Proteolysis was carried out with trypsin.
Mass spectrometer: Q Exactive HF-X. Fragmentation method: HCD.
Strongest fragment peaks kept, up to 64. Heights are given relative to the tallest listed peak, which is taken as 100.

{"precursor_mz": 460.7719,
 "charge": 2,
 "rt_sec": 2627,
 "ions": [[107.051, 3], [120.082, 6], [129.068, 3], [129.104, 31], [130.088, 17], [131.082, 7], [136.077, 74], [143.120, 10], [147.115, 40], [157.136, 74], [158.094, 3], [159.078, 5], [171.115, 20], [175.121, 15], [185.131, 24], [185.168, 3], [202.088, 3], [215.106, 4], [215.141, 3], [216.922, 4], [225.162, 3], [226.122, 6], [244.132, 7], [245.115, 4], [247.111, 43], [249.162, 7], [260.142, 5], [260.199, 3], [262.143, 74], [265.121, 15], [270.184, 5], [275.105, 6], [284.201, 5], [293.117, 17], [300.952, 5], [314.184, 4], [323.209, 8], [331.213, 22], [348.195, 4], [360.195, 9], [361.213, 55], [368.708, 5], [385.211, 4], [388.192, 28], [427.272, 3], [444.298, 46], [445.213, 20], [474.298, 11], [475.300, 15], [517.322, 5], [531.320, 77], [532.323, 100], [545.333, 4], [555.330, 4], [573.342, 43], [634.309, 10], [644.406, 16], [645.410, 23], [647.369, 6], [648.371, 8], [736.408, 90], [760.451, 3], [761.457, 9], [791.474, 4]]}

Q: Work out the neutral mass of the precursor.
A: (m/z − 1.00728) × 2 = 919.529 Da.

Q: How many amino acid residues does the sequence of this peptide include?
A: 8 residues long.

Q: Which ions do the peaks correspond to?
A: 136.077 [imm(Y)], 157.136 [a2], 158.094 [y1-NH3], 175.121 [y1], 185.131 [b2], 270.184 [internal-IGV], 314.184 [y3-NH3], 331.213 [y3], 348.195 [b3], 360.195 [y6-NH3^2], 368.708 [y6^2], 427.272 [y4-NH3], 444.298 [y4], 555.330 [y5-H2O], 573.342 [y5], 736.408 [y6]

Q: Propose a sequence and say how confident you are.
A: ALYEIGVR
Confidence: confident, 99%
Lower-ranked matches: none in contention

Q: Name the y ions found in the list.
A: y1, y3, y4, y5 and y6.

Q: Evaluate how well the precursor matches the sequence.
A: Error in ppm: +17.9 (calculated m/z 460.7636).

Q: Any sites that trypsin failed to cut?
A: Zero missed sites.

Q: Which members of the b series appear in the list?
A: b2 and b3.